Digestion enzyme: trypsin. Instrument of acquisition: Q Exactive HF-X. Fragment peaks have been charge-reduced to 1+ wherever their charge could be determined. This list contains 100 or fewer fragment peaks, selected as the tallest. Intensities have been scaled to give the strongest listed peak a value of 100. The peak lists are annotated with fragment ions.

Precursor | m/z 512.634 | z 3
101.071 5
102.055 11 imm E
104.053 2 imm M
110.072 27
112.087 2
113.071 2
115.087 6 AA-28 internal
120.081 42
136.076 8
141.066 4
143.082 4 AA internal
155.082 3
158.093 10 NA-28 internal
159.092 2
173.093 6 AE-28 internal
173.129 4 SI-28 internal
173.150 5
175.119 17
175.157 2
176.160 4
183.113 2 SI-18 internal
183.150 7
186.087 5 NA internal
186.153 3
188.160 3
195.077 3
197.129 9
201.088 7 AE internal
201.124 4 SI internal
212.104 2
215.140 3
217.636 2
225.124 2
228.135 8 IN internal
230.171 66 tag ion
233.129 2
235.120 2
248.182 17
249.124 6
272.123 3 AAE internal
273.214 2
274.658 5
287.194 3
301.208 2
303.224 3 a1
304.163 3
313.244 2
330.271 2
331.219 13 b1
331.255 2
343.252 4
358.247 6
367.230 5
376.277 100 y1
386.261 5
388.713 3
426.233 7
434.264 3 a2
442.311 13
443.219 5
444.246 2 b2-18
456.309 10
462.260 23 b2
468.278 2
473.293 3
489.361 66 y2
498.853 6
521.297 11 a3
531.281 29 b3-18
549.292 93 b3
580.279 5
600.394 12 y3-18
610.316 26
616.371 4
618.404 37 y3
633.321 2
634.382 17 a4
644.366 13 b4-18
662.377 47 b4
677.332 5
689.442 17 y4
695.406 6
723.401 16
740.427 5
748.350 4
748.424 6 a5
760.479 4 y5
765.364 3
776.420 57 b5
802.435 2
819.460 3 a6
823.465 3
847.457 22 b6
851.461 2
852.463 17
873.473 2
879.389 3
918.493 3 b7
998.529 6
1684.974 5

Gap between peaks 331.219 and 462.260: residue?
That is a gap of 131.041, so it matches methionine (M) (residue mass 131.040).

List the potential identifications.
(+229.16)-TMSINAAELK(+229.16) (99%)

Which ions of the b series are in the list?
b1, b2, b3, b4, b5, b6 and b7.

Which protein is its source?
Protein virilizer homolog (VIRMA, Q69YN4), residues 1430 to 1439.

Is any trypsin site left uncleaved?
Count: 0.

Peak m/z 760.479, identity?
Identity of m/z 760.479: y5 - the last 5 residues (AAELK), charge 1+.